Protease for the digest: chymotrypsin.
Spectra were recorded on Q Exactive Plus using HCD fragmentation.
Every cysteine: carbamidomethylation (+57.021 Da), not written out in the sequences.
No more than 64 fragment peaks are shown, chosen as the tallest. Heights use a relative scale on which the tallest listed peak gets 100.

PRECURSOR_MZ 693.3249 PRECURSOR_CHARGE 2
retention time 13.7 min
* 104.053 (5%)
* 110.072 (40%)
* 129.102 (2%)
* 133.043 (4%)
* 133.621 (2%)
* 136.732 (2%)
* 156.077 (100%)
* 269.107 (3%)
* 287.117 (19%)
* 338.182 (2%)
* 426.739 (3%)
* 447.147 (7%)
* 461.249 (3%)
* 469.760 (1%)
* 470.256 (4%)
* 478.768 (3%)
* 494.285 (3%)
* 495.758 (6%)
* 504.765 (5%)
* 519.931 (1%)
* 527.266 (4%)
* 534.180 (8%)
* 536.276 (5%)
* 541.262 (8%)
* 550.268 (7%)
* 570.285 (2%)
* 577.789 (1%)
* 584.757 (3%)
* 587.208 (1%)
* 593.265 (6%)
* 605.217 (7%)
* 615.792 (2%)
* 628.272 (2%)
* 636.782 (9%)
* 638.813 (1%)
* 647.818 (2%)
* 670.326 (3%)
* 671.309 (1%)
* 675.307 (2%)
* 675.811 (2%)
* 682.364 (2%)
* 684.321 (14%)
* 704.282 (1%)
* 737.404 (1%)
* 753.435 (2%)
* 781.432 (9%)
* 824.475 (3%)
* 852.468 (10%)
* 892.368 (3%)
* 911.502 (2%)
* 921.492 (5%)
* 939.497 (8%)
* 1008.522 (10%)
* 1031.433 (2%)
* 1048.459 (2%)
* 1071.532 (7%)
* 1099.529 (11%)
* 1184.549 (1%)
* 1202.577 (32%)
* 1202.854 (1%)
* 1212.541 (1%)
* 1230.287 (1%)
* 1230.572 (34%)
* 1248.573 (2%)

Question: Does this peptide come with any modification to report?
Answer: Nope.

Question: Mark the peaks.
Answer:
104.053 immonium M
110.072 immonium H
133.043 immonium C(cam)
156.077 y1
269.107 y2-H2O
287.117 y2
338.182 b3
426.739 b8^2
447.147 y3
461.249 b9-H2O^2
470.256 b9^2
494.285 b4
534.180 y4
541.262 b10-H2O^2
550.268 b10^2
584.757 y10-NH3^2
587.208 y5-H2O
593.265 y10^2
605.217 y5
615.792 b11^2
628.272 y11-NH3^2
636.782 y11^2
682.364 b6
684.321 prec-H2O^2
704.282 y6
753.435 a7
781.432 b7
824.475 a8
852.468 b8
892.368 y8
911.502 a9
921.492 b9-H2O
939.497 b9
1031.433 y9-NH3
1048.459 y9
1071.532 a10
1099.529 b10
1202.577 a11
1230.572 b11

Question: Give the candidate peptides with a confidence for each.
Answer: ISHRSTVASCMH
P(correct): 0.99

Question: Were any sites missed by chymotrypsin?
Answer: Zero.

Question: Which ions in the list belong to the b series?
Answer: b3, b4, b6, b7, b8, b9, b10 and b11.